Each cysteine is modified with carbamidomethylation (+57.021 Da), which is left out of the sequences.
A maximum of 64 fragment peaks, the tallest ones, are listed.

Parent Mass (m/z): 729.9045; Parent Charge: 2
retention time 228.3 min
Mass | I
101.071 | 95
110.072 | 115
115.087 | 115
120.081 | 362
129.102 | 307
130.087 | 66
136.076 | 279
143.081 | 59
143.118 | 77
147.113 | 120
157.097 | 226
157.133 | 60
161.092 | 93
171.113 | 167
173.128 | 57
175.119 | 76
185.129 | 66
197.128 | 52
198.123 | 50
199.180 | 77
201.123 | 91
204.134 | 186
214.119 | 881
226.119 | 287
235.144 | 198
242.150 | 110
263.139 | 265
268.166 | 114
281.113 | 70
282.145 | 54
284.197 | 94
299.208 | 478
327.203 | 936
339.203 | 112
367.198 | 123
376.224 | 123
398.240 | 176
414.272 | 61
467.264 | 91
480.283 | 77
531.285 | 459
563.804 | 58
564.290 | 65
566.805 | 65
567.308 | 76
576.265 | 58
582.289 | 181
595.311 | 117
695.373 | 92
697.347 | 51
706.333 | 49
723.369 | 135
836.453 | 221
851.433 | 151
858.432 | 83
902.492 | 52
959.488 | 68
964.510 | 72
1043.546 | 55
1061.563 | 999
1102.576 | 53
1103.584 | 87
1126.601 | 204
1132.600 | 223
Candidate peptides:
1) (+43.01)-LGLAPQIQDLYGK - 0.99
Monoisotopic mass: 1457.7878 Da; Backbone bonds with an ion: 12 of 12; Protein match: Ras GTPase-activating-like protein IQGAP1 (IQGAP1, P46940); Residues whose order the peaks leave open: none
Fragment ions:
101.071  immonium Q
129.102  a1
130.087  y1-NH3
136.076  immonium Y
143.118  internal GL-CO
147.113  y1
157.097  b1
157.133  internal LA-CO
171.113  internal GL
185.129  internal LA
198.123  internal PQ-CO
204.134  y2
214.119  b2
226.119  internal PQ
242.150  internal QI
299.208  a3
327.203  b3
339.203  internal PQI
367.198  y3
398.240  b4
467.264  internal PQIQ
480.283  y4
531.285  y9++
566.805  y10++
567.308  y10++ 13C
582.289  internal PQIQD
595.311  y5
695.373  internal PQIQDL
723.369  y6
836.453  y7
964.510  y8
1043.546  y9-H2O
1061.563  y9
1132.600  y10

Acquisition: Species: Homo sapiens. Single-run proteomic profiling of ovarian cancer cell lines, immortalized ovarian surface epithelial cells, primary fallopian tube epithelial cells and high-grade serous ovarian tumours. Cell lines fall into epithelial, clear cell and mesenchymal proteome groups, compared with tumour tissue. Protease: trypsin. Fragmentation = HCD.